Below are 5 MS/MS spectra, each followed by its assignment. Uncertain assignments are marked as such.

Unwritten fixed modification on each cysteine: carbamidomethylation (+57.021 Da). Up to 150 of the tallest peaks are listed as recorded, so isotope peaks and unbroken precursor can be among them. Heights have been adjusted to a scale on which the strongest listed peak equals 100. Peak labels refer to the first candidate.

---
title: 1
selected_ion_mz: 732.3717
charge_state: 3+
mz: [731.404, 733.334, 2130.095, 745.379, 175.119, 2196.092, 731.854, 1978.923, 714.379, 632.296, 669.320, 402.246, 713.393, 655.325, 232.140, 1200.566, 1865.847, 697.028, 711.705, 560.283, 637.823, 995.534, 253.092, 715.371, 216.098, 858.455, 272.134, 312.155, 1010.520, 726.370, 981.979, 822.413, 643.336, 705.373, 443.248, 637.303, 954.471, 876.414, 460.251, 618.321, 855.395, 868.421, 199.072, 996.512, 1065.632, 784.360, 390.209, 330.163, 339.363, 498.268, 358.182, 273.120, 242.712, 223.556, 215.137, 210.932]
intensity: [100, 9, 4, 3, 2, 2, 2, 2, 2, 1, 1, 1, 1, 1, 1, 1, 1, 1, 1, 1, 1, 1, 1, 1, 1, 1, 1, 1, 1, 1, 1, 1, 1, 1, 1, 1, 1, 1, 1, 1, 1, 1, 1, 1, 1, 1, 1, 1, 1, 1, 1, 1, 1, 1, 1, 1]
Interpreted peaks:
175.119	y1
232.140	y2
460.251	y4
498.268	y9(2+)
632.296	y6
669.320	b11(2+)
726.370	parent-H2O(3+)
745.379	y7
858.455	y8
868.421	b15(2+)
954.471	b8
995.534	y9
1200.566	b10
Candidates:
#1 RPK(carb)ANQSEVM(ox)HIIGDVEGR, probability 0.35
#2 anything else, probability 0.65

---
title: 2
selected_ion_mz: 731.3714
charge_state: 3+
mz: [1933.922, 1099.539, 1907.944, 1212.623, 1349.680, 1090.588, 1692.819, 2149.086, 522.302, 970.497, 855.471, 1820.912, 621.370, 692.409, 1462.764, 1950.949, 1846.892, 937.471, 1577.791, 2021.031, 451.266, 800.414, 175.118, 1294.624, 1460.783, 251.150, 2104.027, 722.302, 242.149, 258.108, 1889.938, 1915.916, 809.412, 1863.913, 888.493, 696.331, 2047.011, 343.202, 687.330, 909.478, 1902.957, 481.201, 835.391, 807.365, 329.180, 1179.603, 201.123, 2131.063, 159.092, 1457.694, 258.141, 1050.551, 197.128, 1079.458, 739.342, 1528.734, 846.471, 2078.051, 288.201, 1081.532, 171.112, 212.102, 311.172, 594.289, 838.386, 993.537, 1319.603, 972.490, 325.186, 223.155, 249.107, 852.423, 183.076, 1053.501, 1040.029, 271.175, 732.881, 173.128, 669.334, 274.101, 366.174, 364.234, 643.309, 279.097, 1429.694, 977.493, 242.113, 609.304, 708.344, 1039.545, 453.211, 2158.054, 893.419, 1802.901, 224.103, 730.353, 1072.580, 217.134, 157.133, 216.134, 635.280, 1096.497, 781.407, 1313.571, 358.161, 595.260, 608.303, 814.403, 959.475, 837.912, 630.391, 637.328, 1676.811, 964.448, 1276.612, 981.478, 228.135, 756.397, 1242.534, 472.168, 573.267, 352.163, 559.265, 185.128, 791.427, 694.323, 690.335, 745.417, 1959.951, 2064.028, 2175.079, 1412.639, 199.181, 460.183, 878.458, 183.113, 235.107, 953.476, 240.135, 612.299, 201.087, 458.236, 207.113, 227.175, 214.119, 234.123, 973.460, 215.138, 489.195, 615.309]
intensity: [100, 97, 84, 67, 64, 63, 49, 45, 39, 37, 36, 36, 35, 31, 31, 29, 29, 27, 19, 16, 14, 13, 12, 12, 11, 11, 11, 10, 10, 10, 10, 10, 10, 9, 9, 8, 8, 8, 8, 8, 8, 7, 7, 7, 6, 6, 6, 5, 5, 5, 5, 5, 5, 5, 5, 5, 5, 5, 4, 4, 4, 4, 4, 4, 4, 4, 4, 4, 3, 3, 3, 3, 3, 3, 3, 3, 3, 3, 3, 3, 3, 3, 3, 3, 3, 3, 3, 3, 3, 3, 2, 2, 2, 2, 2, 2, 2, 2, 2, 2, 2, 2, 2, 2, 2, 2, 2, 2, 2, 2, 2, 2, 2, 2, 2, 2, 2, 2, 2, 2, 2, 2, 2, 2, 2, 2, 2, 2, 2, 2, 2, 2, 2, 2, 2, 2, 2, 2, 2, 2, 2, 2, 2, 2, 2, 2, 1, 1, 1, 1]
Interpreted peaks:
171.112	GL internal
173.128	LS-CO internal
175.118	y1
183.113	LS-H2O internal
201.123	LS internal
207.113	YA-CO internal
223.155	LH-CO internal
235.107	YA internal
242.149	b3
251.150	LH internal
271.175	y2-NH3
279.097	DY internal
288.201	y2
311.172	b4-H2O
329.180	b4
358.161	IED internal
364.234	LHI internal
366.174	DLH internal
451.266	y3
481.201	DDLH internal
489.195	SK(carb)DD internal
522.302	y4
615.309	b6
621.370	y5
692.409	y6
837.912	y14-H2O(2+)
855.471	y7
953.476	y8-NH3
970.497	y8
1081.532	y9-H2O
1099.539	y9
1212.623	y10
1349.680	y11
1462.764	y12
1577.791	y13
1692.819	y14
1846.892	y15-NH3
1863.913	y15
1933.922	y16-NH3
1950.949	y16
2047.011	y17-NH3
2064.028	y17
2104.027	y18-NH3
Candidates:
#1 AGLSK(carb)DDLHIEDYAVAYLR, probability 0.90
Matched intensity: 55%

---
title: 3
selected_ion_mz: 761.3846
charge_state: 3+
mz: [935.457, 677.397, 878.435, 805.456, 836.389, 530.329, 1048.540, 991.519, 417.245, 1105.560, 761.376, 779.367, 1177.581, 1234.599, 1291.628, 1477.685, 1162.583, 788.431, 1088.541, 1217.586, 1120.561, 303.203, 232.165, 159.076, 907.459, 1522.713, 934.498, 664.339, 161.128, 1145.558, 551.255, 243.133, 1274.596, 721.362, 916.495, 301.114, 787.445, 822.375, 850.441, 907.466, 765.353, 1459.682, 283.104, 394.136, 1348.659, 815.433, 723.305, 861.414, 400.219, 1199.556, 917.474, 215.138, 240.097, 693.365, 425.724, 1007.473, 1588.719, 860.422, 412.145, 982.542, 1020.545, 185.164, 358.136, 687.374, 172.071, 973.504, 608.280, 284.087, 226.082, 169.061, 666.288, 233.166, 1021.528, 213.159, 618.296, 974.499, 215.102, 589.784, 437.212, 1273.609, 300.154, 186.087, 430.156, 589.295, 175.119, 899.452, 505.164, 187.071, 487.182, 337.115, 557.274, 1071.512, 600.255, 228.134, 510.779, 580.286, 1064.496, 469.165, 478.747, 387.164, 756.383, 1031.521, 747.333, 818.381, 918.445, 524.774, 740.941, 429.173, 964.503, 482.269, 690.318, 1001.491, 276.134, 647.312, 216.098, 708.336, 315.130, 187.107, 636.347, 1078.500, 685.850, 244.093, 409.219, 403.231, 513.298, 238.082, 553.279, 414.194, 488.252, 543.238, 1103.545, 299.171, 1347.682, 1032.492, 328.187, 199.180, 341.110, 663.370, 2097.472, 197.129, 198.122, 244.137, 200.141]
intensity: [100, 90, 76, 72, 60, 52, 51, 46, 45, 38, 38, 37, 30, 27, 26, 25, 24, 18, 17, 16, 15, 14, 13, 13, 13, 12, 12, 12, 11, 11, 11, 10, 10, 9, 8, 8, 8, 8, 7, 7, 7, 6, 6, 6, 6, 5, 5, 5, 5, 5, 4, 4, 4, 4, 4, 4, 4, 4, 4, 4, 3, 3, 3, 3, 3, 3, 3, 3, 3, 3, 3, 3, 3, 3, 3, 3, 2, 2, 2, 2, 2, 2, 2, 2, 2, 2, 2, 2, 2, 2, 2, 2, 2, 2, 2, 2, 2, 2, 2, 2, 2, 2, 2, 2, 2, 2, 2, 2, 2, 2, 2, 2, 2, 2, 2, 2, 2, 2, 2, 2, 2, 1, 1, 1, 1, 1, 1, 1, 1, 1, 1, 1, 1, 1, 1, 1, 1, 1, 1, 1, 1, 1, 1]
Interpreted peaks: none
Candidates: unidentified

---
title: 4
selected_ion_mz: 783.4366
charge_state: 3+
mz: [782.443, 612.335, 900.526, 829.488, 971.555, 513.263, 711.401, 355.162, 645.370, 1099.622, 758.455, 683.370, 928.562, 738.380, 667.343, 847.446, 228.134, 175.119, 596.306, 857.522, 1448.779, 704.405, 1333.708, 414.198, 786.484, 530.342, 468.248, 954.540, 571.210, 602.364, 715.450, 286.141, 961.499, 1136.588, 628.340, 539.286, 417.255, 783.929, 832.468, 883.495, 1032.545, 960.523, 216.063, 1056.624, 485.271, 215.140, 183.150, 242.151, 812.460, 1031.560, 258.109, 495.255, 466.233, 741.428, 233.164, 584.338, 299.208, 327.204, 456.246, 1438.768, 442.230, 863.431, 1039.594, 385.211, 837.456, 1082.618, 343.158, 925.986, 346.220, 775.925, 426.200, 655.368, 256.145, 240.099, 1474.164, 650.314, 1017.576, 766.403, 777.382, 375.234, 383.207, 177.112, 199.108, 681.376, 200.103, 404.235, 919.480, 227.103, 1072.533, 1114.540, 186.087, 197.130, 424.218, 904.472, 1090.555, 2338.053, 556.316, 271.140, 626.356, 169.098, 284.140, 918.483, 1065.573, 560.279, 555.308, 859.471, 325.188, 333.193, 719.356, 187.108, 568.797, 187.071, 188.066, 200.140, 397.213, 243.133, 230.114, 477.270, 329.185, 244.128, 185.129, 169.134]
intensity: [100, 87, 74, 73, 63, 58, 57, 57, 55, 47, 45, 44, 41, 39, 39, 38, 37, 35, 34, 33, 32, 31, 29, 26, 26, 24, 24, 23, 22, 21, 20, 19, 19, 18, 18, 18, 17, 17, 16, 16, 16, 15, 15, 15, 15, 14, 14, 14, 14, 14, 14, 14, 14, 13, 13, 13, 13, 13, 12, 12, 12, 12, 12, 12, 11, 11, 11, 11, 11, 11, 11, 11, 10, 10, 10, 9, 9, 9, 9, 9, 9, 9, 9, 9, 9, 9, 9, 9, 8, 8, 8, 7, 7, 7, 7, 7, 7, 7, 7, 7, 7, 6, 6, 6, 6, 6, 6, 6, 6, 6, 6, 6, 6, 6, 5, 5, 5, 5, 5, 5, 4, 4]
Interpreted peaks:
169.098	AP internal
175.119	y1
185.129	AL internal
187.071	DA internal
199.108	PE-CO internal
200.103	QA internal
200.140	a3
227.103	PE internal
228.134	b3
230.114	EQ-CO internal
240.099	EQ-H2O internal
242.151	QL internal
258.109	EQ internal
271.140	QAA internal
286.141	AVD internal
299.208	a4
327.204	b4
343.158	GAVD internal
346.220	y2
355.162	PEQ internal
385.211	VDAV internal
417.255	y3
424.218	b5-H2O
426.200	APEQ internal
442.230	b5
468.248	PEQL internal
485.271	a6
495.255	b6-H2O
513.263	b6
530.342	y4
584.338	a7
596.306	PEQLQ internal
612.335	b7
628.340	y5-NH3
645.370	y5
667.343	PEQLQA internal
711.401	b8
741.428	y6-NH3
758.455	y6
812.460	y7-NH3
829.488	y7
883.495	y8-NH3
900.526	y8
954.540	y9-NH3
971.555	y9
1099.622	y10
1136.588	b12
1448.779	b15
Candidates:
#1 VGAVDAVVAPEQLQAAALDLAK(carb)R, probability 0.90
Matched intensity: 53%

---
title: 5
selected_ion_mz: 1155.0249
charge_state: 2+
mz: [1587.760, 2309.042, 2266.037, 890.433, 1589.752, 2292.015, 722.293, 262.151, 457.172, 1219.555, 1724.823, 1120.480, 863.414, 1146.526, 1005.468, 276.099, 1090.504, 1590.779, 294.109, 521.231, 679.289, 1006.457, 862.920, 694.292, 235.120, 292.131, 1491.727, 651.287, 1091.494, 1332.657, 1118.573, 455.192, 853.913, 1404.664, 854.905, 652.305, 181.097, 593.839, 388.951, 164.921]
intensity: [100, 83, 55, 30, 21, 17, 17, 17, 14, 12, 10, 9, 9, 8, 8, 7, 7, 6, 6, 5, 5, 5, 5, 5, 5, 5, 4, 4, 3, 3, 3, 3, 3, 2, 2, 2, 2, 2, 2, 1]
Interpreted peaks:
235.120	HP internal
262.151	y2
276.099	b2-H2O
292.131	YQ internal
294.109	b2
455.192	YYQ internal
457.172	b3
521.231	y5
694.292	a5
722.293	b5
853.913	y17-H2O(2+)
862.920	y17(2+)
863.414	y17(2+) isotope
890.433	y9
1005.468	y10
1090.504	b9
1120.480	y11
1146.526	parent-NH3(2+)
1219.555	y12
1332.657	y13
1587.760	y16
1724.823	y17
2309.042	parent
Candidates:
#1 (carb)-SYYQHPSAIVDDGAQIGSDSR, probability 0.85
#2 anything else, probability 0.15
Matched intensity: 73%

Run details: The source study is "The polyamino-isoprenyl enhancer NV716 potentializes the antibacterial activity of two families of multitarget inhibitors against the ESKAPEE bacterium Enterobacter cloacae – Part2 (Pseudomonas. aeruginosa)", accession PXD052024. Sample from Pseudomonas aeruginosa BWHPSA046. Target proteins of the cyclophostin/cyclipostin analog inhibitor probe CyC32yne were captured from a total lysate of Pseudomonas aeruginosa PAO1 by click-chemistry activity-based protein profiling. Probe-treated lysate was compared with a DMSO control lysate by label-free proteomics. Proteins were cut into peptides with trypsin. The data come from Q Exactive Plus. These are deconvoluted peaks, so an ion of higher charge, the precursor included, can appear at its 1+ m/z.